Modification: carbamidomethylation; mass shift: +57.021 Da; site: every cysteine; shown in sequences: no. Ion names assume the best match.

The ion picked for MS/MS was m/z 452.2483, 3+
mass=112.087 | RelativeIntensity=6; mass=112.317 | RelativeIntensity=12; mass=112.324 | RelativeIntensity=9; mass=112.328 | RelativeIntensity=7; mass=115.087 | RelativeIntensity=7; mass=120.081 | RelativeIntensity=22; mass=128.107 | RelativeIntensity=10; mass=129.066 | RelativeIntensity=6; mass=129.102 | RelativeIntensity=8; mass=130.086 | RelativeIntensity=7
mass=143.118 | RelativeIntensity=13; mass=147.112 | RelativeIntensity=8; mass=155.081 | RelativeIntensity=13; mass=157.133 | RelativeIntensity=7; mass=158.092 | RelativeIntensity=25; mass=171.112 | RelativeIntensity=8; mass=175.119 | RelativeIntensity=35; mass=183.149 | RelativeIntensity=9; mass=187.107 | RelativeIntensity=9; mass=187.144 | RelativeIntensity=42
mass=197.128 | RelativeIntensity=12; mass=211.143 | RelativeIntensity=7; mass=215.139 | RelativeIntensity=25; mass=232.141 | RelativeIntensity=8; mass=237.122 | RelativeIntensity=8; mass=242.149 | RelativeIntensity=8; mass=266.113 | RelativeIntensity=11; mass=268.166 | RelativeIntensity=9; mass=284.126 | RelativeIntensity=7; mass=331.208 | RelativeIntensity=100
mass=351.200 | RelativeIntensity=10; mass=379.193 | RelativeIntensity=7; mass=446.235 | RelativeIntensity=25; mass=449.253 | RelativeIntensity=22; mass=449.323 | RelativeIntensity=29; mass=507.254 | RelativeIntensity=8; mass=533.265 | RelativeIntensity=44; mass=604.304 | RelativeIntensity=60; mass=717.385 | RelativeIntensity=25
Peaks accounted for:
175.12 y1
232.14 y2
331.21 y3
446.24 y4
533.27 y5
604.30 y6
717.39 y7
129.07 b2
242.15 b3
158.09 y1-NH3
507.25 b6-H2O
143.12 internal GI-CO
155.08 internal GP
171.11 internal GI
183.15 internal PL-CO
211.14 internal PL
266.11 internal EGP-H2O
268.17 internal GPL
284.13 internal EGP
112.09 imm(R-NH3)
ID: AGIEGPLLASDVGR
Assignment confidence: very high, 99%
Formula: C58H99N17O20; Explained intensity: 62%; Backbone bonds with an ion: 9 of 13; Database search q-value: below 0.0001; Protein match: Protein SON (SON, P18583); Neutral mass: 1353.723 Da; Residues the ladder does not order: A1-G2, E4-L7

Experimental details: The sample was prepared from Homo sapiens. The sample: strain: Flp-In T-REx HEK293; material: cell lysate; genotype: stable expression of EGFP-CALCOCO1; treatment: bait: EGFP-CALCOCO1; extract: GFP immunoprecipitate. The protein sample was treated with trypsin for digestion. Fragmentation by HCD; spectra measured on Q Exactive.